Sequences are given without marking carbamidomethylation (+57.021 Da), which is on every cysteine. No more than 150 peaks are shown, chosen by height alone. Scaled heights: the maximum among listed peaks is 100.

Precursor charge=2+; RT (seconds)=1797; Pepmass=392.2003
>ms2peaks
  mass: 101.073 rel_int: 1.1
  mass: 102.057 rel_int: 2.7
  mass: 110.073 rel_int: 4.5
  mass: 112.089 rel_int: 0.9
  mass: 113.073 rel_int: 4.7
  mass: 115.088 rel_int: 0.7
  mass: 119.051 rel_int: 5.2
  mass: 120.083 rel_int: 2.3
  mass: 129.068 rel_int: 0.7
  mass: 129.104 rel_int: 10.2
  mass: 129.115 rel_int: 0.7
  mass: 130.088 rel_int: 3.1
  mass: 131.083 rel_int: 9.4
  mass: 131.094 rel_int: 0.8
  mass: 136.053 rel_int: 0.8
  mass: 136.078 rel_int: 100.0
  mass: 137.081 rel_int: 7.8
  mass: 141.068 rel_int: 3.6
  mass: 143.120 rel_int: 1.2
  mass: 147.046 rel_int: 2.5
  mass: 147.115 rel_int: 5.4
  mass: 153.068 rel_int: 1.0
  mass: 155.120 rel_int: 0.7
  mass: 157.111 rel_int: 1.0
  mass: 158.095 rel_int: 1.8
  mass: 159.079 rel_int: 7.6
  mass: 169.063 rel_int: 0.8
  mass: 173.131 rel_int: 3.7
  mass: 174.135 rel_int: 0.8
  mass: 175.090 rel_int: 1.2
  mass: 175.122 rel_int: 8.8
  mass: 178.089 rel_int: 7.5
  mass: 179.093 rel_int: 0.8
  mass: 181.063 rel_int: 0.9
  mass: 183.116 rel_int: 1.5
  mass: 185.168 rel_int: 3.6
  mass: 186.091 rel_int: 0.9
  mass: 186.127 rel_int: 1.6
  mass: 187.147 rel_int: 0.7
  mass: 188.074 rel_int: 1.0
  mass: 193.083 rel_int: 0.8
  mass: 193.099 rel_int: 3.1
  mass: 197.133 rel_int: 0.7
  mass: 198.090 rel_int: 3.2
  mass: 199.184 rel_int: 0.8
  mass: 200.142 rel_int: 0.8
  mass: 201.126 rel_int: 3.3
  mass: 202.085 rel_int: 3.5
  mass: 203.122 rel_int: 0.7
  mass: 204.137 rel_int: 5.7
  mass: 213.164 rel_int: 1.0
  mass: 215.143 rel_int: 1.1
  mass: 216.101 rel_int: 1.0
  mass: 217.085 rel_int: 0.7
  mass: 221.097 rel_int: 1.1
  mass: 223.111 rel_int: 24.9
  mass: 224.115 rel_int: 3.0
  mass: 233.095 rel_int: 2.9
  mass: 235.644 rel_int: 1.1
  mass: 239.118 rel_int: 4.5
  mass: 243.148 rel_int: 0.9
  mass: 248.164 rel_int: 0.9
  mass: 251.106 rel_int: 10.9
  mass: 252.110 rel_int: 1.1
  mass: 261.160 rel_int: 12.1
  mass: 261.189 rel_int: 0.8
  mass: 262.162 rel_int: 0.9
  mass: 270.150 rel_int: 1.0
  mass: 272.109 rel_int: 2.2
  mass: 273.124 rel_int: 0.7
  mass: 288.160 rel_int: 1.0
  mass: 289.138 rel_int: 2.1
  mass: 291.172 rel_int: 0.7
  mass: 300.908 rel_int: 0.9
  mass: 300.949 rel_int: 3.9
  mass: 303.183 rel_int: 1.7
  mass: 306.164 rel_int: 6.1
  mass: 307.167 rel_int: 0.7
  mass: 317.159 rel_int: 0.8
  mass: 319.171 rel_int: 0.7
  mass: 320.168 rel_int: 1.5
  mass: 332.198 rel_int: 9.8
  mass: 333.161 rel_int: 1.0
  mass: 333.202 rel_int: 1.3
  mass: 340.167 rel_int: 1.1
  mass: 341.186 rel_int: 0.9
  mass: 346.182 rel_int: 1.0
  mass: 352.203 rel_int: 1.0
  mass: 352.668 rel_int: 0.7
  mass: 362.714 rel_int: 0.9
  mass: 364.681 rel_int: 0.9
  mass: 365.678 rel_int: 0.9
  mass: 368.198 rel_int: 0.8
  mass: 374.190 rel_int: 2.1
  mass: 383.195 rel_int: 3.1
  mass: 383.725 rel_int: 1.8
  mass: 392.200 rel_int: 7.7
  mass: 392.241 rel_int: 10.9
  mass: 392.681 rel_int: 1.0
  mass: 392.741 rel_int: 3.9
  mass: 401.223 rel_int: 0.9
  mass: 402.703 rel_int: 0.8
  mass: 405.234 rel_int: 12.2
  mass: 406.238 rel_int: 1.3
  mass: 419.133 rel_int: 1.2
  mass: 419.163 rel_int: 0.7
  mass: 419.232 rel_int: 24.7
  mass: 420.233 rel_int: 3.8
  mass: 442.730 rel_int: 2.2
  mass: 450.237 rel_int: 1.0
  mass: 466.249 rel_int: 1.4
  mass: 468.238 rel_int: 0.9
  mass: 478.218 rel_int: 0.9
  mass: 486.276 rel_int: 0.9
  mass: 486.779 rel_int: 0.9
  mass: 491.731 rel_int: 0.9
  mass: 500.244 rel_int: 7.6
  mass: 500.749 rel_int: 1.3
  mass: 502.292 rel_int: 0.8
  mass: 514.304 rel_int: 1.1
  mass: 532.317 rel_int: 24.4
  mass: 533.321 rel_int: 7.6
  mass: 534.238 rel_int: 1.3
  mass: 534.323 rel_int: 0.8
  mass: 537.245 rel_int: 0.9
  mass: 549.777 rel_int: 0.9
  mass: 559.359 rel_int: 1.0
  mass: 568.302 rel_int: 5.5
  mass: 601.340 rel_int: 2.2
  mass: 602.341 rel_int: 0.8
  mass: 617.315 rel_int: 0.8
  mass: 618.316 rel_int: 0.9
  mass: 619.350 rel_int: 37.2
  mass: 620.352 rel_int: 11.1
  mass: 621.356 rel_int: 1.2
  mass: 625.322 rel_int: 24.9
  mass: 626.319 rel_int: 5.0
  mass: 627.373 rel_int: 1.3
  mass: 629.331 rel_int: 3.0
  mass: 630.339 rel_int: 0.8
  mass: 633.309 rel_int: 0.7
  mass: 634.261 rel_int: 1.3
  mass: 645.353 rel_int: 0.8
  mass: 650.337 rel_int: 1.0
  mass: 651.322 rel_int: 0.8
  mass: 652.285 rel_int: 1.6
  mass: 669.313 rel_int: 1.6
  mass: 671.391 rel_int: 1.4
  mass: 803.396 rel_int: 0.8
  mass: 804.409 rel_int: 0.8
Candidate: GTGYVMR
Probability correct: 99%
Elemental formula: C33H54N10O10S
Mass error: +14.7 ppm
Share of listed intensity explained: 37%
Precursor neutral mass: 782.386 Da
Order not fixed by the main ion series: G1-T2
Marked peaks:
imm(Y) 136.078
y5 625.322
y3 405.234
a2 131.083
y1 175.122
imm(Y) 13C 137.081
prec^2+ 392.200
b2 159.079
y2 306.164
y4 568.302
b2-18 141.068
b3-18 198.090
internal-GY-28 193.099
prec-18^2+ 383.195
y2-17 289.138
y1-17 158.095
internal-GYV 320.168
y3 13C 406.238
internal-GY 221.097
y1-18 157.111
b3 216.101
imm(R-17) 112.089
imm(R) 129.115
y2 13C 307.167
Apparently also in the isolation window: YSLSAGGK, charge 2, m/z 391.71; its peaks: y1 147.115, y2 204.137, b2 251.106, y3 261.160, y4 332.198, y5 419.232, y6 532.317, y7 619.350

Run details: Five meat-spoiling bacteria (Brochothrix thermosphacta and four lactic acid bacteria of the genera Carnobacterium and Leuconostoc) were grown in a meat simulation medium under constant aeration with air, 100% N2, 30% CO2/70% O2 or 30% CO2/70% N2. The study asks how oxygen and carbon dioxide reshape each species' proteome, using label-free quantitative proteomics of exponential-phase cells from triplicate cultures. Digest: trypsin. The instrument was Q Exactive HF-X, and the fragmentation method was HCD.